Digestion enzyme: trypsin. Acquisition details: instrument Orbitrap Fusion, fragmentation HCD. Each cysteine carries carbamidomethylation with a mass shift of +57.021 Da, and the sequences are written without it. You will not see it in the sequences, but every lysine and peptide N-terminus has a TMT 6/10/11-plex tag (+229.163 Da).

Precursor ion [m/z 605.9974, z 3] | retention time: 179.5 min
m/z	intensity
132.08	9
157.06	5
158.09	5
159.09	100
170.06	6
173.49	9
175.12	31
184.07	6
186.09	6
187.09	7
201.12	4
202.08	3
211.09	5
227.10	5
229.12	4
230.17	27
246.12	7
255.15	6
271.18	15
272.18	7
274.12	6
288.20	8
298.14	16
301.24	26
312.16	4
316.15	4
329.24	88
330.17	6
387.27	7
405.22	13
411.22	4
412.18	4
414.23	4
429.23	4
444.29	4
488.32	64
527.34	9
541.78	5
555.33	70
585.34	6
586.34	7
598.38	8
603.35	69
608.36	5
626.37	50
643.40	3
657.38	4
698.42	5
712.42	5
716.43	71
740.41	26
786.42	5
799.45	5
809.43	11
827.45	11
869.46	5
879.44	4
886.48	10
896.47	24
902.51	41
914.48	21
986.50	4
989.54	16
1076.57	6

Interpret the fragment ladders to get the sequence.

For precursor m/z 605.9974 and charge 3+: neutral mass 1814.970 Da.

Here is the y series, read from the C-terminus and starting from water plus a proton (19.018):
y1 175.12: +156.10 = R
y2 288.20: +113.08 = L/I
y3 387.27: +99.07 = V
y4 488.32: +101.05 = T
y5 603.35: +115.03 = D
y6 716.43: +113.08 = L/I
y7 902.51: +186.08 = W
y8 989.54: +87.03 = S
y9 1076.57: +87.03 = S
Gap between the last y ion and the whole peptide (MH+): 739.41 = a stretch of undetermined residues

Reading the b ions from the N-terminus, with a proton (1.007) as the start:
b1 329.24: +328.23 = V with the terminal +229.16
b3 555.33: +226.09 = possibly E + P (order not shown)
b4 626.37: +71.04 = A
b5 740.41: +114.04 = N
b6 827.45: +87.04 = S
b7 914.48: +87.03 = S

Combined: V<226.09>ANSSWLDTVLR. These steps give only the mass of each gap. Each L may be isoleucine.

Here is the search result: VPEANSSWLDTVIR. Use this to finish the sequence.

PE accounts for the 226.09 gap (calc. 226.095).
The whole peptide comes to 1814.973 Da, against 1814.970 measured.

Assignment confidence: 0.99
Peak annotations: y1-17 (158.09), W immonium (159.09), y1 (175.12), internal NS-18 (184.07), internal AN (186.09), internal TV (201.12), internal NS (202.08), internal PE (227.10), internal LD (229.12), intact tag (230.17), internal SW-28 (246.12), y2-17 (271.18), internal SW (274.12), y2 (288.20), internal PEA (298.14), a1 (301.24), internal LDT-18 (312.16), internal DTV (316.15), b1 (329.24), internal LDT (330.17), y3 (387.27), internal PEAN (412.18), internal LDTV (429.23), y4 (488.32), a3 (527.34), b3 (555.33), y5-18 (585.34), a4 (598.38), y5 (603.35), b4-18 (608.36), b4 (626.37), y6-18 (698.42), a5 (712.42), y6 (716.43), b5 (740.41), a6 (799.45), b6-18 (809.43), b6 (827.45), a7 (886.48), b7-18 (896.47), y7 (902.51), b7 (914.48), y8 (989.54), y9 (1076.57)